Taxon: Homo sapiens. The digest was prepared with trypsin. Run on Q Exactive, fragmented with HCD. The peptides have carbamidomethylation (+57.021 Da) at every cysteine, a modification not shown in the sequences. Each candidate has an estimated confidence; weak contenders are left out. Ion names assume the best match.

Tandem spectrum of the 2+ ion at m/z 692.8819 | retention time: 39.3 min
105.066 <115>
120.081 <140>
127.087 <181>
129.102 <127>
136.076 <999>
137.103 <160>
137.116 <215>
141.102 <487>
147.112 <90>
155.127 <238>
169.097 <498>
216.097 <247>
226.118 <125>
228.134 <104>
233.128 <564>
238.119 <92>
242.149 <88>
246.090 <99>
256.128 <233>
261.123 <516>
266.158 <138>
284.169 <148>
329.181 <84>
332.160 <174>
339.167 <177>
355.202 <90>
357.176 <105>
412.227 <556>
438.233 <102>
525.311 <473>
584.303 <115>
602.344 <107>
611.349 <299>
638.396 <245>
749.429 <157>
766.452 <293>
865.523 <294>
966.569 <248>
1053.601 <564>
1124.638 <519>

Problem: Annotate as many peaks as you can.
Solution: 155.127 (y(1) +K(+8)); 284.169 (y(2) +E); 355.202 (y(3) +A); 412.227 (y(4) +G); 525.311 (y(5) +L); 638.396 (y(6) +I); 766.452 (y(7) +Q); 865.523 (y(8) +V); 966.569 (y(9) +T); 1053.601 (y(10) +S); 1124.638 (y(11) +A); 611.349 (y(12)^2 +P); 261.123 (b(2) +YP); 332.160 (b(3) +A); 137.116 (y(1)-H2O); 266.158 (y(2)-H2O); 749.429 (y(7)-NH3); 602.344 (y(12)-H2O^2); 233.128 (a(2)); 141.102 (internal PA-CO); 169.097 (internal PA); 228.134 (internal VQ); 238.119 (internal PAS-H2O); 242.149 (internal QI); 256.128 (internal PAS); 329.181 (internal TVQ); 357.176 (internal PAST); 584.303 (internal PASTVQ); 136.076 (Imm-Y)

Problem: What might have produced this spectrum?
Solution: YPASTVQILGAEK(+8)
Confidence in the match: 99%

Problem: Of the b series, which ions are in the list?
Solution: b2 and b3.

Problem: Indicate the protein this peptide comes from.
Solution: Nucleolar protein 56 (NOP56, O00567), residues 321 to 333.